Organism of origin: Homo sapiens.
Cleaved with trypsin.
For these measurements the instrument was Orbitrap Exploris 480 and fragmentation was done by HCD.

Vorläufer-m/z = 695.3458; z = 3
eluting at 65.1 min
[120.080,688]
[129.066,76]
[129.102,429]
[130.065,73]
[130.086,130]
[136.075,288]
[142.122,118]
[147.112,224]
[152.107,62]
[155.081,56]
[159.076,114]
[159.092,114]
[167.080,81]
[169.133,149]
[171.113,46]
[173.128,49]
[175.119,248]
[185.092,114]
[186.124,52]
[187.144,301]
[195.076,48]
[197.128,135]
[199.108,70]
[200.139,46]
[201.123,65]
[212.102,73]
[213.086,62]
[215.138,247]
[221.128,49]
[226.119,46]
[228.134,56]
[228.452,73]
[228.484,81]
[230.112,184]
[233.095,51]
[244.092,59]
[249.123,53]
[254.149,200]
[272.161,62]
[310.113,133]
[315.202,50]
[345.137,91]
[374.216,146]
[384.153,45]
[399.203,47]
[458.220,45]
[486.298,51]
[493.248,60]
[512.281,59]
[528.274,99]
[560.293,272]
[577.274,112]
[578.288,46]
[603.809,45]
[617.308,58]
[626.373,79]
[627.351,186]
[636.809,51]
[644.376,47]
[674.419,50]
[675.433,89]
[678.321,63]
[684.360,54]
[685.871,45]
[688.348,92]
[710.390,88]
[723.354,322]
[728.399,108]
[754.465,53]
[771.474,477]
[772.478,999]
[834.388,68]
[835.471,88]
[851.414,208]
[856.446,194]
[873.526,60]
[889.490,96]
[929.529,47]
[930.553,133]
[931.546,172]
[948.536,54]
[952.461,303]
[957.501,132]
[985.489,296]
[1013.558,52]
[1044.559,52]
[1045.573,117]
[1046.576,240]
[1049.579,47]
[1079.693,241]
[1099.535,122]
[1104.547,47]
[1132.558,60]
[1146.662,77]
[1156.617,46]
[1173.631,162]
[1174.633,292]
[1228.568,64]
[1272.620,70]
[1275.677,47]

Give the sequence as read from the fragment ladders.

Precursor at m/z 695.3458 and 3+, hence neutral mass 2083.016 Da.

The y ladder begins at 19.018 (water plus a proton) and is read from the C-terminus:
y1 175.119: +156.101 = R
y3 374.216: +199.097 = possibly A + Q
y4 560.293: +186.077 = W
y5 723.354: +163.061 = Y
y6 851.414: +128.060 = Q
y7 952.461: +101.047 = T
y8 1099.535: +147.074 = F
y9 1228.568: +129.033 = E
MH+ exceeds the last y ion by 855.45, corresponding to residues not identified by this step

b series, reading in from the N-terminus, initial value a proton (1.007):
b? 528.274: +527.267 = residues not identified by this step
b? 627.351: +99.077 = V
b? 728.399: +101.048 = T
b? 856.446: +128.047 = Q
b? 985.489: +129.043 = E
b? 1132.558: +147.069 = F

From these steps alone: <527.267>VTQEFTQYW<199.097>R.

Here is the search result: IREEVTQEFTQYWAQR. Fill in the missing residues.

527.267 = IREE (calculated 527.270)
199.097 = AQ (calculated 199.096)
Its calculated mass is 2083.012 Da, and the precursor gives 2083.016.

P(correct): 0.99
Annotated peaks: y1 = 175.119; y3 = 374.216; y4 = 560.293; y5 = 723.354; y6 = 851.414; y7 = 952.461; y8 = 1099.535; y9 = 1228.568; b4 = 528.274; b5 = 627.351; b6 = 728.399; b7 = 856.446; b8 = 985.489; b8 2+ = 493.248; b9 = 1132.558; b10 2+ = 617.308; y6-NH3 = 834.388; b6-H2O = 710.390; a8 = 957.501; immonium F = 120.080; immonium Y = 136.075; immonium W = 159.092
Probably mixed in: LTGADGTPPGFLLK, charge 2, m/z 693.88; its peaks: y1 = 147.112; b2 = 215.138; b3 = 272.161; b5 = 458.220; y6 = 674.419; y7 = 771.474